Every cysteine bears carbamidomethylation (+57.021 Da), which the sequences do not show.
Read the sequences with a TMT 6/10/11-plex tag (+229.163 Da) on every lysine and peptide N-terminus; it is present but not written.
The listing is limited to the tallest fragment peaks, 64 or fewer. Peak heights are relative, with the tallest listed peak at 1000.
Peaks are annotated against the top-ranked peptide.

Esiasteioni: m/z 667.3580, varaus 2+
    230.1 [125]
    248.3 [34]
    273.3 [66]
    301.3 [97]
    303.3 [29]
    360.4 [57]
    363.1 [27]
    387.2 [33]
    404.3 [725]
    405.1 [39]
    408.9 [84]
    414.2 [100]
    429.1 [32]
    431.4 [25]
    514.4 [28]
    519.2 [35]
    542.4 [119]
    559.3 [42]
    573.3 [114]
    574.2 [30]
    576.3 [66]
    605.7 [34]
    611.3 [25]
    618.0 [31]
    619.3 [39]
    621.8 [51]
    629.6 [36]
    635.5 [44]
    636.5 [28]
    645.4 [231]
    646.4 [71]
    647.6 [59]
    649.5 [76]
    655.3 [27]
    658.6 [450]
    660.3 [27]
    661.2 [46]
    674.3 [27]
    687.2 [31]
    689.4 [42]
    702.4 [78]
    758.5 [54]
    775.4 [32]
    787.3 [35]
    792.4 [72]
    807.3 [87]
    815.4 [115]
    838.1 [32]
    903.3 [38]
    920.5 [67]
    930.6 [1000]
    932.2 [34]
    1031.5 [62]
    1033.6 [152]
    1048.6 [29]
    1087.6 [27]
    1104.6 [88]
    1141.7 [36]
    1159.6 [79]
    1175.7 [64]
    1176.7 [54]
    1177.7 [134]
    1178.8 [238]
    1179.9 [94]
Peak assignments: 303.3 -> y2+ | 404.3 -> y3+ | 792.4 -> y6+ | 920.5 -> y7+ | 1033.6 -> y8+ | 301.3 -> b1+ | 414.2 -> b2+ | 542.4 -> b3+ | 702.4 -> b4+ | 815.4 -> b5+ | 930.6 -> b6+ | 1031.5 -> b7+ | 1159.6 -> b8+ | 387.2 -> y3-NH3+ | 775.4 -> y6-NH3+ | 1141.7 -> b8-H2O+ | 273.3 -> a1+ | 514.4 -> a3+ | 658.6 -> prec-H2O++
Proposed peptide: ALQCLDTQR
Probability correct: 99%
Mods: only the fixed ones; Molecular formula: C52[13C]4H97N16[15N]O18S; Theoretical neutral mass: 1332.7023 Da; Mass error: -0.6 ppm; Matched intensity: 56%; Cleavages seen: 8 of 8; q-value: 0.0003; Source protein: Serine/threonine-protein kinase ppk5 (PAPYR_9378, A0ABQ8U8J0); Position in protein: 480-488; Residues the ladder does not order: none

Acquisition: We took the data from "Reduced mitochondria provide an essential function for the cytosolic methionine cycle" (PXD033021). Organism(s): Paratrimastix pyriformis. Sample details: material: cells; tmt channels: differential centrifugation subcellular fractions (LOPIT). Peptides were produced with trypsin as the protease. Instrument and fragmentation method: Orbitrap Fusion, CID. Fragment m/z values are accurate only to about 0.5.